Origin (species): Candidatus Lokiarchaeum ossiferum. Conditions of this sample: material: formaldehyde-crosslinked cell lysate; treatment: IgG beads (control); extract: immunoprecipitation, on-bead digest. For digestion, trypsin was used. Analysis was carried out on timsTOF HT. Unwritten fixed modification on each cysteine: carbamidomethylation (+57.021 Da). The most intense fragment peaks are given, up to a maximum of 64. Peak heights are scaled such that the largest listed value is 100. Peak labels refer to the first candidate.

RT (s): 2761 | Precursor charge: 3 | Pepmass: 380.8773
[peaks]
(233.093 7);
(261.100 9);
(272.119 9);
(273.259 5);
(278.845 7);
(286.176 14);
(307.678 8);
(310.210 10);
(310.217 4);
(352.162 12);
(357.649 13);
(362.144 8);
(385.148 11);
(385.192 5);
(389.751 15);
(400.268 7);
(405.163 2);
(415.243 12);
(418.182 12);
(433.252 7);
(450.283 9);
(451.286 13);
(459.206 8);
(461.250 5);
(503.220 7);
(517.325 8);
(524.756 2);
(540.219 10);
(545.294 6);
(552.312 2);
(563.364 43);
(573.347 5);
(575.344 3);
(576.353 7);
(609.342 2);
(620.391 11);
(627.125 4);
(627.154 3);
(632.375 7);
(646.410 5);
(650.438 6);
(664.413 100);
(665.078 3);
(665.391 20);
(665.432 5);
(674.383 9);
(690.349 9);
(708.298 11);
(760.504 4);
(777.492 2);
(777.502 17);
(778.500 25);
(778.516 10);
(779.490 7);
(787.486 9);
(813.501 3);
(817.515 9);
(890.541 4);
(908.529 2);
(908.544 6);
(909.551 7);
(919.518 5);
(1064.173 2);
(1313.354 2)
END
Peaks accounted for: 450.283: y3 +FKR | 563.364: y4 +L | 664.413: y5 +T | 777.502: y6 +L | 908.544: y7 +M | 233.093: b2 +TM | 433.252: y3-NH3 | 646.410: y5-H2O | 890.541: y7-H2O | 459.206: b4-H2O
Peptide: TMMLTLFKR
Conf.: strong, 95%
Modifications: none | Elemental formula: C51H89N13O12S2 | Bonds covered: 5 of 8 | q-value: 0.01 | Protein: Crotonobetainyl-CoA reductase (NEF87_001191, A0ABY6HN16) | Protein positions: 217-225 | Order taken from the database: T1-M2, F7-R9